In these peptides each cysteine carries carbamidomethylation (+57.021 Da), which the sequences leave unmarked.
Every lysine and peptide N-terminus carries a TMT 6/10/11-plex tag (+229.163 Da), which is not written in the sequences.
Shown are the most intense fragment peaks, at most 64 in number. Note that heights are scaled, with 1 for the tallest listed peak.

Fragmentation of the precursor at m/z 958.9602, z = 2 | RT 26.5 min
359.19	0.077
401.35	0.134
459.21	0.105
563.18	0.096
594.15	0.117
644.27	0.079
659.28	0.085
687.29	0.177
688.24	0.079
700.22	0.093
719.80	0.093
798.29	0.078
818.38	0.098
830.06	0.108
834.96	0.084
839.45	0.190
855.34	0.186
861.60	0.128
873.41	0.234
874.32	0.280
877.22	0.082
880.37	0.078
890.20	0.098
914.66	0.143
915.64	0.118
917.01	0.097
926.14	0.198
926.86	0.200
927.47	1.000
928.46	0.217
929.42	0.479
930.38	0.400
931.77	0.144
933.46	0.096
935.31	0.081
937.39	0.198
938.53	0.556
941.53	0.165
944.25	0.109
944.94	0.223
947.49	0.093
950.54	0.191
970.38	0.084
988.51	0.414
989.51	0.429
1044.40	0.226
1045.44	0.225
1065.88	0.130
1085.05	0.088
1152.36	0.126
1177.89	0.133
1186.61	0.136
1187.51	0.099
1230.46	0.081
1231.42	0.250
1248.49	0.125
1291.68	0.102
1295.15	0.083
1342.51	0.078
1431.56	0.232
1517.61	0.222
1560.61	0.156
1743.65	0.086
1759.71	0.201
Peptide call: QEAEADDYSYDLLR (0.90)
Chemical formula: C80[13C]4H126N19[15N]O31
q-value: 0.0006
Protein: Metalloprotease LoiP (loiP, P25894)
Location: 188-201
Organism: Escherichia coli
Order not fixed by the main ion series: Q1-E4, A5-D6, Y8-D11, L12-R14
Peak assignments: 929.42: y7, 988.51: b7, 873.41: b6, 1044.40: y8, 855.34: b6-H2O, 687.29: b4, 401.35: y3, 459.21: a2, 659.28: a4, 970.38: b7-H2O, 1230.46: y10, 688.24: b4 M+1, 1342.51: y11-NH3

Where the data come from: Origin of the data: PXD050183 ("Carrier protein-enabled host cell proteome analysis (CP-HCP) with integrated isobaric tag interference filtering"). Source species: Escherichia coli. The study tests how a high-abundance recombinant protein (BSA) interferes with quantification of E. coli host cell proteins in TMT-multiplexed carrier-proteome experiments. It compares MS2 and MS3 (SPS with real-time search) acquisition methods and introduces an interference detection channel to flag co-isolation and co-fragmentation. DH5-alpha E. coli grown in LB, lysed, trypsin-digested, TMT-labelled and multiplexed with varying carrier proteome and BSA; analysed on Orbitrap Fusion by data-dependent MS2 or SPS-MS3 with real-time search. The sample: strain: DH5-alpha; material: cell lysate digest; medium: LB broth. Protease: trypsin. Acquisition: CID on Orbitrap Fusion. Low-resolution MS/MS; allow 0.5 m/z on fragment masses.